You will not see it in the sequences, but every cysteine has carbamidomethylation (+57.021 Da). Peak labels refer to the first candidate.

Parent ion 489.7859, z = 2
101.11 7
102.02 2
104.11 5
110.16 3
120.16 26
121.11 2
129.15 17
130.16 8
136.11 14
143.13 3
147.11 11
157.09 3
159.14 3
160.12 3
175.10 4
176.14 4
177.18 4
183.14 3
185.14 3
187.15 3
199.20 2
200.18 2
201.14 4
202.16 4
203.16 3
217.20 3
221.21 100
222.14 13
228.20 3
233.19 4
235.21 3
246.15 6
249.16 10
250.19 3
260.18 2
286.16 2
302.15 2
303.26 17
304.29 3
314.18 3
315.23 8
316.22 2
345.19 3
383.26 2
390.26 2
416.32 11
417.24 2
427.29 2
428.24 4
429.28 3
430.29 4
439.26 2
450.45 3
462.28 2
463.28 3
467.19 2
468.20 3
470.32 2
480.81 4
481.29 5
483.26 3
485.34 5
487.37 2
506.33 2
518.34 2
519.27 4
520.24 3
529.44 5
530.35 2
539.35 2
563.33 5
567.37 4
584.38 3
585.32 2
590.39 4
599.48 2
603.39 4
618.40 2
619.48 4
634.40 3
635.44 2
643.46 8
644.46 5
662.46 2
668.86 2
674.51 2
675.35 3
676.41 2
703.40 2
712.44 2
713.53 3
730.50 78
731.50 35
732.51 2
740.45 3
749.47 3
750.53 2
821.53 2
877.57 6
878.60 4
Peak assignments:
| m/z | ion |
|---|---|
| 147.11 | y1+ |
| 246.15 | y2+ |
| 303.26 | y3+ |
| 416.32 | y4+ |
| 529.44 | y5+ |
| 643.46 | y6+ |
| 730.50 | y7+ |
| 877.57 | y8+ |
| 249.16 | b2+ |
| 563.33 | b5+ |
| 129.15 | y1-H2O+ |
| 228.20 | y2-H2O+ |
| 712.44 | y7-H2O+ |
| 221.21 | a2+ |
| 120.16 | immonium F |
| 417.24 | y4+ isotope |
| 530.35 | y5+ isotope |
| 731.50 | y7+ isotope |
| 878.60 | y8+ isotope |
Possible peptides:
  TFSNLLGVK 0.99
PTMs: none
Monoisotopic mass: 977.5546 Da
Bonds covered: 8 of 8
Taxon: Nitrosopumilus maritimus
Order not fixed by the main ion series: none

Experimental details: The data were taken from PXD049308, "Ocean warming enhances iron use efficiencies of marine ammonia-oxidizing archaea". Species: Nitrosopumilus maritimus SCM1. Sample details: strain: SCM1; material: whole cells; medium: trace metal clean medium with 1 mM ammonia. The peptides result from digestion with trypsin. MS/MS acquired on Orbitrap Fusion. MS2 resolution: low (0.5 m/z tolerance).